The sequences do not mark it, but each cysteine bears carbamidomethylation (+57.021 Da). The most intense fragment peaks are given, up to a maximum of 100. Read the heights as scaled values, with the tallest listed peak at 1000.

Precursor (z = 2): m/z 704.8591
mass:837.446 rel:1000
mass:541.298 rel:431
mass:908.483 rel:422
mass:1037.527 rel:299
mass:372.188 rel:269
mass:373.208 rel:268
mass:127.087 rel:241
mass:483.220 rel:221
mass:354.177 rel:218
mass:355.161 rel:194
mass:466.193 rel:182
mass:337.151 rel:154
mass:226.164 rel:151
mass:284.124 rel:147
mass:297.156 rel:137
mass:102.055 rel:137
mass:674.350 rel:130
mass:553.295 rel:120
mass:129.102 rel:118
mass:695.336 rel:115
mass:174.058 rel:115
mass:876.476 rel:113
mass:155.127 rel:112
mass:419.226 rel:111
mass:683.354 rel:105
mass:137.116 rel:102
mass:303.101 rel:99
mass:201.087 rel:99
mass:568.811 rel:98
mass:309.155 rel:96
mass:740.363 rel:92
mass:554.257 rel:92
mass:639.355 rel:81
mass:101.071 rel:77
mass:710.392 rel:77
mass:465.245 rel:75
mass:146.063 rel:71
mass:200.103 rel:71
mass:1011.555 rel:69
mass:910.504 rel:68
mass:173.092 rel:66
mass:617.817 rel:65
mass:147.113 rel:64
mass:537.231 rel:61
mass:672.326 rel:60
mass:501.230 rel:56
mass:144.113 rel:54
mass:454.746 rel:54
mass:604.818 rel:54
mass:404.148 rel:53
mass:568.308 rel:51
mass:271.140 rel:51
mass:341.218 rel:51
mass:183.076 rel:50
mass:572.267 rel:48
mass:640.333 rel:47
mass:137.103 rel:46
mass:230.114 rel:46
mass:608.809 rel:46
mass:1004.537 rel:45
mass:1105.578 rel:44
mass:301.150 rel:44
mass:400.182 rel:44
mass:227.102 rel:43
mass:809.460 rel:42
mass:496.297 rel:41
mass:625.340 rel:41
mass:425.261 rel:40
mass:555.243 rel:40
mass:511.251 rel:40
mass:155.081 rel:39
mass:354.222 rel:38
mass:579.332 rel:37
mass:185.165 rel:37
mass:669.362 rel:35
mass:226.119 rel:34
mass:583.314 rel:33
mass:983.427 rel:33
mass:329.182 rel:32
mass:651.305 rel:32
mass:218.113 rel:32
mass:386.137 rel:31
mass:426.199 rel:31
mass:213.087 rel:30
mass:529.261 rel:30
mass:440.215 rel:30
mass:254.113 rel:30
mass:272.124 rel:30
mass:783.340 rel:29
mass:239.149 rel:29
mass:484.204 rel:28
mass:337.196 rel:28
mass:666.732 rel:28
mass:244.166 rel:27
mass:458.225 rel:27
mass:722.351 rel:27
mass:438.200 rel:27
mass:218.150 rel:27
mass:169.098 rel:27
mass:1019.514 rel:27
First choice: [Carbamyl]-EAKEAPAQPAPEK (confidence 0.65); alternatively EAK[Carbamyl]EAPAQPAPEK (confidence 0.35)
The peaks do not settle the modification site.
Protein's organism: Homo sapiens | Neutral mass: 1407.704 Da
Annotation for the first candidate:
101.071  imm. Q
102.055  imm. E
129.102  y1-H2O
147.113  y1
169.098  internal AP
173.092  internal EA-CO
183.076  internal EA-H2O
200.103  internal AQ
201.087  internal EA
226.119  internal QP
227.102  internal PE
297.156  internal PAQ
329.182  internal AKE
354.177  b3-H2O
355.161  b3-NH3
372.188  b3
373.208  y3
419.226  y8++
426.199  b8-NH3++
454.746  y9++
465.245  internal PAQPA
483.220  b4-H2O
484.204  b4-NH3
501.230  b4
541.298  y5
554.257  b5-H2O
555.243  b5-NH3
572.267  b5
583.314  y11++
651.305  b6-H2O
669.362  y6
722.351  b7-H2O
740.363  b7
837.446  y8
908.483  y9
1019.514  y10-H2O
1037.527  y10

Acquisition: The sample material stems from Homo sapiens. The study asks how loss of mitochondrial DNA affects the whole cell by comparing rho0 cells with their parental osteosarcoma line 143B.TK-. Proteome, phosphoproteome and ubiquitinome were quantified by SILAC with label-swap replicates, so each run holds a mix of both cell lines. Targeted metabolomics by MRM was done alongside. The peptides result from digestion with trypsin. Fragmentation by HCD.